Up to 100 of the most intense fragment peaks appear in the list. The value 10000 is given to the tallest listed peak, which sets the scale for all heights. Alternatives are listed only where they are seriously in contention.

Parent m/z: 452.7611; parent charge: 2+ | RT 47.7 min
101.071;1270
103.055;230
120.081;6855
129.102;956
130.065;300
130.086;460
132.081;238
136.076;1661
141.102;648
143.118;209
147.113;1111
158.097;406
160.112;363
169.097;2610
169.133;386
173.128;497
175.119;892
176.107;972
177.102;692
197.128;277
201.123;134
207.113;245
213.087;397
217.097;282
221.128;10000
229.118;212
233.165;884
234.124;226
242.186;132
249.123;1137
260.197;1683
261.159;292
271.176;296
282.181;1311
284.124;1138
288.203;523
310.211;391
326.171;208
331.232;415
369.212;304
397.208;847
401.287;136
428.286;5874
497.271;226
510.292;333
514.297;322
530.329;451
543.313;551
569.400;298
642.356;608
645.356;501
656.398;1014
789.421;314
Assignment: TFLDPALK (prob. 99%)
Formula: C43H69N9O12 | Calculated monoisotopic mass: 903.5066 Da | Intensity explained: 74% | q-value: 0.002 | Source protein: Photosystem II protein PsbQ (Synpcc7942_1678, Q31ML1) | Residues: 123-130 | Protein's organism: Synechococcus elongatus | Measured neutral mass: 903.508 Da
Peak labels: 221.128 = a2, 120.081 = imm(F), 428.286 = y4, 169.097 = int. PA, 260.197 = y2, 282.181 = int. PAL, 284.124 = int. DPA, 249.123 = b2, 147.113 = y1, 656.398 = y6, 129.102 = y1-H2O, 233.165 = int. FL-CO, 397.208 = int. LDPA, 141.102 = int. PA-CO, 543.313 = y5, 130.086 = y1-NH3, 331.232 = y3, 213.087 = int. DP, 261.159 = int. FL, 229.118 = int. LD, 326.171 = int. LDP, 201.123 = int. LD-CO, 242.186 = y2-H2O

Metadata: The sample derives from Synechococcus elongatus PCC 7942 = FACHB-805. Conditions of this sample: strain: PCC 7942; material: isolated thylakoid membranes; genotype: wild type; medium: BG11; treatment: growth light (40 µmol photons m-2 s-1); time: 14 days. The peptides come from proteins digested with trypsin. Instrument = Q Exactive.